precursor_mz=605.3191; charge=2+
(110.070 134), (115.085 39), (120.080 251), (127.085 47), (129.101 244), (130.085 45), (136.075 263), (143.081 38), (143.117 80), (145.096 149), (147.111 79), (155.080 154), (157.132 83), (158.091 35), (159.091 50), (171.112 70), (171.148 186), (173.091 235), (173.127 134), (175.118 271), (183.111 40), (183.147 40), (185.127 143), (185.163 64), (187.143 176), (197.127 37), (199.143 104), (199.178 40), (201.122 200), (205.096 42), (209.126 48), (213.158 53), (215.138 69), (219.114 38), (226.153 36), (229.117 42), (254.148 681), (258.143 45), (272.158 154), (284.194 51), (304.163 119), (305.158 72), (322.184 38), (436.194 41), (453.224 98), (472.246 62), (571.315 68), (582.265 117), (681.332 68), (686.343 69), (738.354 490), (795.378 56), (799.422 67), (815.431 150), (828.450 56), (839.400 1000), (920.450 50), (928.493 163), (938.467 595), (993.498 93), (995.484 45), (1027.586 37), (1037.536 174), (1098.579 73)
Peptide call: ATVVTGVEMFR
Posterior probability: 99%
Other possibilities: none
Mods: none | Monoisotopic mass: 1208.6223 Da | Cleavages seen: 9 of 10 | Neutral mass: 1208.624 Da | Stretches of unproven order: A1-T2
Peak assignments:
- 120.080: immonium F
- 145.096: a2
- 155.080: b2-H2O
- 158.091: y1-NH3
- 171.148: VV-CO internal
- 173.091: b2
- 173.127: TV-CO internal
- 175.118: y1
- 183.111: TV-H2O internal
- 199.143: VV internal
- 201.122: TV internal
- 229.117: VE internal
- 254.148: b3-H2O
- 258.143: VTG internal
- 272.158: b3
- 305.158: y2-NH3
- 322.184: y2
- 436.194: y3-NH3
- 453.224: y3
- 582.265: y4
- 681.332: y5
- 738.354: y6
- 839.400: y7
- 920.450: y8-H2O
- 938.467: y8
- 1037.536: y9

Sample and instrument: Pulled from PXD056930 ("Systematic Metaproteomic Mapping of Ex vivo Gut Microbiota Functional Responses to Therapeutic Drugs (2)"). Sample conditions: organism: human gut metagenome; material: feces (ex vivo cultured gut microbiota). Peptides were generated by digestion with trypsin. Instrument: Orbitrap Exploris 480, HCD.